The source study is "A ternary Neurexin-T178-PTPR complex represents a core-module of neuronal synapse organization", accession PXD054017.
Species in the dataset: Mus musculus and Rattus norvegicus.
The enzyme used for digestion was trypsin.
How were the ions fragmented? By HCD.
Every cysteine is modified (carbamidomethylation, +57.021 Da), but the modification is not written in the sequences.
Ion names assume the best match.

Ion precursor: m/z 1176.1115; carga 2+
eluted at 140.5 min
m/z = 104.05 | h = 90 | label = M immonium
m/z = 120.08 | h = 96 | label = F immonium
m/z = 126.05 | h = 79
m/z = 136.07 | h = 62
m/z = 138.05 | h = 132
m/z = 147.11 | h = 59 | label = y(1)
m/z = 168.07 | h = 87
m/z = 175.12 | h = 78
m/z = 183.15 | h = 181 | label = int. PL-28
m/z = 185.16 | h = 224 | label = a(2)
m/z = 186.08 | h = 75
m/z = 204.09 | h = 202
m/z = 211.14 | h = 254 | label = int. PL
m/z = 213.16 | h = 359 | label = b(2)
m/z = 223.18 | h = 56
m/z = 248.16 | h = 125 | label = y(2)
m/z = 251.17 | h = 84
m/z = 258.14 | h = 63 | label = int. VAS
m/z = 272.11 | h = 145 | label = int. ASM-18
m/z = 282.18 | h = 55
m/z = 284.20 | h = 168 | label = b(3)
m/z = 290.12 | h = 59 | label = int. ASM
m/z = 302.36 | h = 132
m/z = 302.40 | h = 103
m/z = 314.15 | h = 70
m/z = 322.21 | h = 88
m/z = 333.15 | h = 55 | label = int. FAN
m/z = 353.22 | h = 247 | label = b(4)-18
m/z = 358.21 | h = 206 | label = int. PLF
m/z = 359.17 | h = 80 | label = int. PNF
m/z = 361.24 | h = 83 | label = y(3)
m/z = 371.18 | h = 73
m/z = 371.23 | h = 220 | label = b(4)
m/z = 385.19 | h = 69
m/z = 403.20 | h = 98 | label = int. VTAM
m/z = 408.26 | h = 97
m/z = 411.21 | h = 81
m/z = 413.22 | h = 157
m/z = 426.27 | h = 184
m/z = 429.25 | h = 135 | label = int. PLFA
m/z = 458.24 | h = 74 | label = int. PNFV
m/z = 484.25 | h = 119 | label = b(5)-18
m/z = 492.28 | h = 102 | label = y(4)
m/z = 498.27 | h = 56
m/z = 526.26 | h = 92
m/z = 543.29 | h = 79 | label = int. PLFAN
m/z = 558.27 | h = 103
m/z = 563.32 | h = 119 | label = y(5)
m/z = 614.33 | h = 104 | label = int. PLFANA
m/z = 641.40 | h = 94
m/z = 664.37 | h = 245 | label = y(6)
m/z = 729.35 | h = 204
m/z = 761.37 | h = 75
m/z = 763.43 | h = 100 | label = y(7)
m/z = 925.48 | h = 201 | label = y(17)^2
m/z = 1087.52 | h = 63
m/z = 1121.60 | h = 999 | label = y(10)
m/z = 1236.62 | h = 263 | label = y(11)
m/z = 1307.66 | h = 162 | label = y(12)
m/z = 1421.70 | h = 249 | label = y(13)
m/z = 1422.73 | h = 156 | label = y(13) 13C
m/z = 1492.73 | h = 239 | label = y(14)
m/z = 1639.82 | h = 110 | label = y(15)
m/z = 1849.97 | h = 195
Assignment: LVASMPLFANADPNFVTAMLTK
How sure: secure, 99%
Also possible: none
Mods: none | Chemical formula: C107H171N25O30S2 | Calculated mass: 2350.2065 Da | Share of listed intensity explained: 69% | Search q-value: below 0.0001 | Measured neutral mass: 2350.208 Da | Order not shown by the fragments: L1-V2, P6-L7, P13-F15